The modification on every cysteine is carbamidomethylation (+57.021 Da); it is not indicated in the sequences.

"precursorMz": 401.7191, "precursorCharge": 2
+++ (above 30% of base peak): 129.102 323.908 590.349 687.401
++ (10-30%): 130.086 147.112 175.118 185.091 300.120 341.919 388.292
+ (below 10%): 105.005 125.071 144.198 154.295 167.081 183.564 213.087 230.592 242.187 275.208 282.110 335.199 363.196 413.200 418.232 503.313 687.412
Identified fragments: y1-H2O 129.102, y1-NH3 130.086, y1 147.112, a2 185.091, b2 213.087, int(LK) 242.187, y2 275.208, b3-H2O 282.110, b3 300.120, y6-H2O++ 335.199, y3 388.292, int(PSDL) 413.200, y4 503.313, y5 590.349, y6 687.401
Peptide: DPSDLKK
Confidence: 98%
PTMs: none
Chemical formula: C34H59N9O13
Calculated mass: 801.4232 Da
Precursor mass error: +0.5 ppm
Share of listed intensity explained: 60%

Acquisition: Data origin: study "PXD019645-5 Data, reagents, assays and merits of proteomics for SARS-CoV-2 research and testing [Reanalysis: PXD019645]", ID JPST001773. Enzyme: trypsin. For these measurements the instrument was Orbitrap Fusion Lumos.